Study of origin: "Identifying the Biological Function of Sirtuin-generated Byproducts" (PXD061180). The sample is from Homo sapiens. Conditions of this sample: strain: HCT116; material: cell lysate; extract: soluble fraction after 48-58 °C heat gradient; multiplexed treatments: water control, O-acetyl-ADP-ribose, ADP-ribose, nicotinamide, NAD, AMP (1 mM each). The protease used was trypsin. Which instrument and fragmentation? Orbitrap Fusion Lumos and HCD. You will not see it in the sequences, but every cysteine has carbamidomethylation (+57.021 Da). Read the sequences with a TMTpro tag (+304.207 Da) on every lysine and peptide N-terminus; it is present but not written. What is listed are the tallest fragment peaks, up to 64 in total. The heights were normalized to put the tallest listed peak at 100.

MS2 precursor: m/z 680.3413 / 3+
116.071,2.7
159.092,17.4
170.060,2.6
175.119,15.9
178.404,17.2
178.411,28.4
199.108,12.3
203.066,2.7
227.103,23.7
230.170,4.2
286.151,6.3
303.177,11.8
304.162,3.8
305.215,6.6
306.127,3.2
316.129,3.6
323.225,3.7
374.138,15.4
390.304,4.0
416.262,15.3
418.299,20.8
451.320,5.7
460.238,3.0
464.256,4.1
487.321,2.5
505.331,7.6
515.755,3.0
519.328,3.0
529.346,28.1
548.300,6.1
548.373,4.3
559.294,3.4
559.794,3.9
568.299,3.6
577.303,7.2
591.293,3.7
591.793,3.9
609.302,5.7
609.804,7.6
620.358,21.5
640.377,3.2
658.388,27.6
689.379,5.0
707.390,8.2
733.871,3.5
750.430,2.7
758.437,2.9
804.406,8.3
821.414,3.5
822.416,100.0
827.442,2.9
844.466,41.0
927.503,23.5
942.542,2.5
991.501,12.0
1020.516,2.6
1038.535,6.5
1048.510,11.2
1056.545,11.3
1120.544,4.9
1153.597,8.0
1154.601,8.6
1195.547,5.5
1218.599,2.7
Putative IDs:
#1 LSDSDPEM(+15.99)WELLQR, almost certain, 99%
PTMs: oxidation on M8
Formula: C82[13C]7H140N20[15N]2O30S
Monoisotopic mass: 2038.0002 Da
Matched intensity: 79%
Bonds covered: 13 of 13
Taxon: Homo sapiens
Measured neutral mass: 2038.002 Da
Termini: one end was not made by the enzyme
Order not shown by the fragments: none
Marked peaks:
822.416: b(5)
844.466: y(6)
529.346: y(4)
658.388: y(5)
227.103: internal-PE
927.503: y(7)-CH4SO
620.358: b(3)
418.299: b(1)
159.092: imm W
175.119: y(1)
374.138: internal-PEM(+15.99)
416.262: y(3)
199.108: internal-PE-CO
991.501: y(7)
303.177: y(2)
1056.545: y(8)-CH4SO
1048.510: b(7)
1154.601: y(9)-CH4SO+i
804.406: b(5)-H2O
707.390: b(4)
1153.597: y(9)-CH4SO
609.804: y(9)^2+i
505.331: b(2)
577.303: y(9)-CH4SO^2
305.215: tag ion
286.151: y(2)-NH3
609.302: y(9)^2
1195.547: b(8)
689.379: b(4)-H2O
1120.544: y(8)
390.304: a(1)
316.129: internal-WE
640.377: y(5)-H2O
827.442: y(6)-NH3
203.066: internal-SD
1020.516: a(7)
487.321: b(2)-H2O